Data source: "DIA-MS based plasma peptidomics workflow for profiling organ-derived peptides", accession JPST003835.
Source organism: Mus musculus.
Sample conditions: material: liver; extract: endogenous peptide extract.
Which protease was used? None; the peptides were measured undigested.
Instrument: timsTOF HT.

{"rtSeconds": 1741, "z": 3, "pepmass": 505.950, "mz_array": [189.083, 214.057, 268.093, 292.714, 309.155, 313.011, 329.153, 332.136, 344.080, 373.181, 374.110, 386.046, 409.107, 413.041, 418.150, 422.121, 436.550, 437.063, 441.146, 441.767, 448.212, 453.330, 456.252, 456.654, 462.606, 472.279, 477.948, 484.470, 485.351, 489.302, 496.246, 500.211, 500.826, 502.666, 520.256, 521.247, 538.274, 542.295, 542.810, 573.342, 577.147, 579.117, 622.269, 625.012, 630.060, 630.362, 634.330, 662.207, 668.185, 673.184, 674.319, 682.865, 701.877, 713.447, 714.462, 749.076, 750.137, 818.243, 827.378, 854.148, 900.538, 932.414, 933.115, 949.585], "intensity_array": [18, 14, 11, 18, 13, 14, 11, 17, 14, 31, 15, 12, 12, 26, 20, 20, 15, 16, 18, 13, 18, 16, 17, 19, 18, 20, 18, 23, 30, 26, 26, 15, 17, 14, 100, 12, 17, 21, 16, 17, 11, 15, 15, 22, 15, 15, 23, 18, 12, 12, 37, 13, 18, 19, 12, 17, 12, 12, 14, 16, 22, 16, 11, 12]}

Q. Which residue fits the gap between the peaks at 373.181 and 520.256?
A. Gap 147.075: phenylalanine (F), residue mass 147.068.

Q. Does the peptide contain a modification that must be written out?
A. No, none to report.

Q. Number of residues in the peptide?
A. It has 12 residues.

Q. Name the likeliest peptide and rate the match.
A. RSEFPWEVPKKL, confident, 99%

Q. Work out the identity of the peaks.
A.
- y4, 485.35
- y5(2+), 292.71
- y6, 713.45
- b3, 373.18
- b4, 520.26
- b5(2+), 309.16
- b7, 932.41

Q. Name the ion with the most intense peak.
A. m/z 520.256 is b4: the first 4 residues (RSEF), charge 1+.

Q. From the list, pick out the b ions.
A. b3, b4, b5 and b7.

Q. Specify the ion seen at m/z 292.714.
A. m/z 292.714 is y5(2+): the last 5 residues (VPKKL), charge 2+.

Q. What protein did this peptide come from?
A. S-adenosylmethionine synthase isoform type-1 (Mat1a, Q91X83), residues 383 to 394.